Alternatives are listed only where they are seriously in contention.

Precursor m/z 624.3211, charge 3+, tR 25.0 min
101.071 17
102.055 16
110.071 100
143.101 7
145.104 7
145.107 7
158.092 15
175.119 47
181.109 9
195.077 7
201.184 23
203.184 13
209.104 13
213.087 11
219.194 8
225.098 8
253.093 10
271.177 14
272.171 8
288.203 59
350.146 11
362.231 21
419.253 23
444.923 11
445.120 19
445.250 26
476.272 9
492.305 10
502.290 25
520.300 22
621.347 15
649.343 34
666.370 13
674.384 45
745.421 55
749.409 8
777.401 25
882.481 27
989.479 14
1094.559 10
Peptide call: [iTRAQ8plex]-GGTEQPDHAGSLELR
Confidence in the match: confident
Runners-up: -
Modified residues: an iTRAQ 8-plex tag on the N-terminus; Theoretical neutral mass: 1869.9488 Da; Share of listed intensity explained: 81%; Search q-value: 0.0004; Order not fixed by the main ion series: P6-D7, G10-E13
Peaks accounted for: 101.071 is imm(Q) | 102.055 is imm(E) | 110.071 is imm(H) | 158.092 is y1-NH3 | 175.119 is y1 | 181.109 is internal-HA-CO | 209.104 is internal-HA | 213.087 is internal-PD | 225.098 is internal-DH-CO | 253.093 is internal-DH | 271.177 is y2-NH3 | 288.203 is y2 | 350.146 is internal-PDH | 362.231 is b1 | 419.253 is b2 | 492.305 is a3 | 502.290 is b3-H2O | 520.300 is b3 | 621.347 is a4 | 649.343 is b4 | 674.384 is y6 | 745.421 is y7 | 749.409 is a5 | 777.401 is b5 | 882.481 is y8 | 989.479 is b7 | 1094.559 is y10

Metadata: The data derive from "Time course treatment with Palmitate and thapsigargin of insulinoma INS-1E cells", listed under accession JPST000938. Material from Rattus rattus was analysed. Recorded for this sample: material: INS-1E insulinoma cells; strain: INS-1E. Protease: trypsin. Tandem mass spectra were obtained on LTQ Orbitrap Velos by means of HCD fragmentation.